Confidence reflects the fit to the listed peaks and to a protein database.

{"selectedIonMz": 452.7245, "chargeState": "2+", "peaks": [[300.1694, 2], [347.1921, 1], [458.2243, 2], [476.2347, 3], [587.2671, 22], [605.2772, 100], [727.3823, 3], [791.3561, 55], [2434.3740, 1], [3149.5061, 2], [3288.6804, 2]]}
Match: LWEEAEK
Assignment confidence: high
Mods: none
Molecular formula: C41H61N9O14
Mass error: +0.7 ppm
Explained intensity: 96%
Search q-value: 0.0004
From protein: Uncharacterized protein (CD630_15810, Q186D6)
Precursor neutral mass: 903.434 Da
Stretches of unproven order: A5-K7
Fragment ions:
* 347.1921 = y3 +AEK
* 476.2347 = y4 +E
* 605.2772 = y5 +E
* 791.3561 = y6 +W
* 300.1694 = b2 +LW
* 458.2243 = y4-H2O
* 587.2671 = y5-H2O

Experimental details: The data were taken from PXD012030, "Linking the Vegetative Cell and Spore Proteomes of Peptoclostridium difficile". Organism(s): Clostridioides difficile 630. Bead-beating lysis, reduction/alkylation, Lys-C/trypsin digestion, C18 desalting, ZIC-HILIC fractionation into 10 fractions; nanoLC C18 (120 min gradient) on Apex Ultra 7 T FT-ICR, data-dependent MS/MS; 15N metabolic labelling of vegetative cells. Recorded for this sample: strain: 630; method: 15N metabolic labelling; ZIC-HILIC fractionation; nanoLC FT-ICR MS/MS. Proteolysis was carried out with trypsin.